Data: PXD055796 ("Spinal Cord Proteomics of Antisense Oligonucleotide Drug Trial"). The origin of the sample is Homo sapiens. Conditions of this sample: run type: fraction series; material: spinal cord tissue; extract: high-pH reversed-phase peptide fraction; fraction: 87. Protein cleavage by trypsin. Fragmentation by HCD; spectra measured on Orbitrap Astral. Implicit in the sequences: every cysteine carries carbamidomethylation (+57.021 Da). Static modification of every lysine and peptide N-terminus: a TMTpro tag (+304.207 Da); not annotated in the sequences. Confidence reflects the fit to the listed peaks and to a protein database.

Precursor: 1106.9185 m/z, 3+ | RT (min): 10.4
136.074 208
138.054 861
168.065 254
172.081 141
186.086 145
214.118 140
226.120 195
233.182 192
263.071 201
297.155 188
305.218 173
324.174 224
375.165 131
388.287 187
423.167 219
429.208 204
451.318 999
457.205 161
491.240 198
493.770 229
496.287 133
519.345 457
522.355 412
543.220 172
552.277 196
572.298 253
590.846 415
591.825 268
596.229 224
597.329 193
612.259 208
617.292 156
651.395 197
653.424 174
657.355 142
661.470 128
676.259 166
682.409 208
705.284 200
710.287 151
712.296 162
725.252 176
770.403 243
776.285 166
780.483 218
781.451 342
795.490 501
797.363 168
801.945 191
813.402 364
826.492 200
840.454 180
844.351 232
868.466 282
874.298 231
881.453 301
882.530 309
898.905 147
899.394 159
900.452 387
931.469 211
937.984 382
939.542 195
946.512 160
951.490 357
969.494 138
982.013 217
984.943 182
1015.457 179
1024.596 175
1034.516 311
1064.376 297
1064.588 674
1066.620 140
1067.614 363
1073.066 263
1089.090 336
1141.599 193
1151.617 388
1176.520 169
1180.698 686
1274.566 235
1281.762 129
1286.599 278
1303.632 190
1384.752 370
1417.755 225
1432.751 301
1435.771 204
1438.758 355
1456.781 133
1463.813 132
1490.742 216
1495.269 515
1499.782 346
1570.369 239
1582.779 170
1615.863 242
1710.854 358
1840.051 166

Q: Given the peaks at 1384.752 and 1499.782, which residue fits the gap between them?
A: The gap comes to 115.030. The residue that fits is aspartate (D), residue mass 115.027.

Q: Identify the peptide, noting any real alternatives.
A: TIYISGQIGM(ox)DPSSGQLVSGGVAEEAK
Posterior probability: 99%
Runners-up: none found

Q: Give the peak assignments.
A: 451.318 is y1; 1180.698 is b8; 1064.588 is y8; 795.490 is b4; 519.345 is b2; 522.355 is y2; 1151.617 is y9; 1384.752 is b10; 1067.614 is b7; 1499.782 is b11; 882.530 is b5; 682.409 is b3; 136.074 is imm(Y); 1435.771 is b11-CH4SO; 651.395 is y3; 939.542 is b6; 457.205 is internal PSSGQ; 214.118 is internal GGV

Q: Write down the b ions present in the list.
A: b2, b3, b4, b5, b6, b7, b8, b10 and b11.